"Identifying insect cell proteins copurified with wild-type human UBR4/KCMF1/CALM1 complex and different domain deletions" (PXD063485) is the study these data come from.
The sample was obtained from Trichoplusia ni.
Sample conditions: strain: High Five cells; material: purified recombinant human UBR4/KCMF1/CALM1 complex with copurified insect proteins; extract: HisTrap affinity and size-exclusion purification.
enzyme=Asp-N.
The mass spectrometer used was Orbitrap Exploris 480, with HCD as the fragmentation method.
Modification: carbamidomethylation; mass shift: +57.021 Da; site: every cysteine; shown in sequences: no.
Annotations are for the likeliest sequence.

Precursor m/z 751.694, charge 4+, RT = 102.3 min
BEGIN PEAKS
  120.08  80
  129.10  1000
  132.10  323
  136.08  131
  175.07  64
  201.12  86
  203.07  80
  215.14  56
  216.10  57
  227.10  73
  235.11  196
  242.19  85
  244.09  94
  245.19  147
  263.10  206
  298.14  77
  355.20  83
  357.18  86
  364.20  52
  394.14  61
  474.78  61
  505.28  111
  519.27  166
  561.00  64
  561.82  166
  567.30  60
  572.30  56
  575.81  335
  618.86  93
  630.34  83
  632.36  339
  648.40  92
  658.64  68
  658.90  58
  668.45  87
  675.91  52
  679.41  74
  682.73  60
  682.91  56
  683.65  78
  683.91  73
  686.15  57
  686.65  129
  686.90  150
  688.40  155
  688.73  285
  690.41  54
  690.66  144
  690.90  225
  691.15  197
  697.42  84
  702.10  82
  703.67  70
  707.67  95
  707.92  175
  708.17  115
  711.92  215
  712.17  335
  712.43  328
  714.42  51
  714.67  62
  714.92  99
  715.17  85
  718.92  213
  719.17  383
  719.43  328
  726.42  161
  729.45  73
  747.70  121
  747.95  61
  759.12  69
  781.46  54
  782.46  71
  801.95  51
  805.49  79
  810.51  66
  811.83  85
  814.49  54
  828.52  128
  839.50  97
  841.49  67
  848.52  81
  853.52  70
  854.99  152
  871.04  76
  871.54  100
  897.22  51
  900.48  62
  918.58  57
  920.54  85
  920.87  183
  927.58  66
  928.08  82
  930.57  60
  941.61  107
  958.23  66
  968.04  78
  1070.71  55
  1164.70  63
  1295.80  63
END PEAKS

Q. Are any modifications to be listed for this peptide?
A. Nope.

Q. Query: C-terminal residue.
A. Leucine or isoleucine, i.e. L/I.

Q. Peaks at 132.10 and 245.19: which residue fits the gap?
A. The two peaks differ by 113.09; this matches leucine or isoleucine (L/I), residue mass 113.08.

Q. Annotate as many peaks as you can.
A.
F immonium	120.08
y1	132.10
a2	175.07
b2	203.07
y2	245.19
b3-H2O	298.14
int PEK	355.20
int LNE	357.18
b9++	519.27
b10-NH3++	567.30
b5	572.30
b10++	575.81
b11++	632.36
y11++	648.40
b18+++	688.40
b18+++ iso1	688.73
y18+++	702.10
y6-NH3	712.43
y6	729.45
b20+++	759.12
b14++	781.46
y14-H2O++	805.49
y7-H2O	810.51
y14++	814.49
y7	828.52
b22+++	839.50
b15++	854.99
y15++	871.04
y15++ iso1	871.54
b8	900.48
y16-H2O++	918.58
b24+++	920.54
b24+++ iso1	920.87
y16++	927.58
y16++ iso1	928.08
y8	941.61
b25+++	958.23
b17++	968.04
y11	1295.80

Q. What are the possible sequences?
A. DSLKQKAEHLIIKGFPEKIVKLNELL - almost certain, 99%

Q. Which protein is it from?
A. Proteasome activator complex subunit 3 isoform X1 (LOC113498463, A0A7E5W0X8), residues 19 to 44.

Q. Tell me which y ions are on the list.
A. y1, y2, y6, y7, y8, y11, y14, y15, y16 and y18.

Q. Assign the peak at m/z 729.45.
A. The peak at m/z 729.45 belongs to y6, i.e. the last 6 residues (KLNELL), charge 1+.

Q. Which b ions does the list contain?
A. b2, b5, b8, b9, b10, b11, b14, b15, b17, b18, b20, b22, b24 and b25.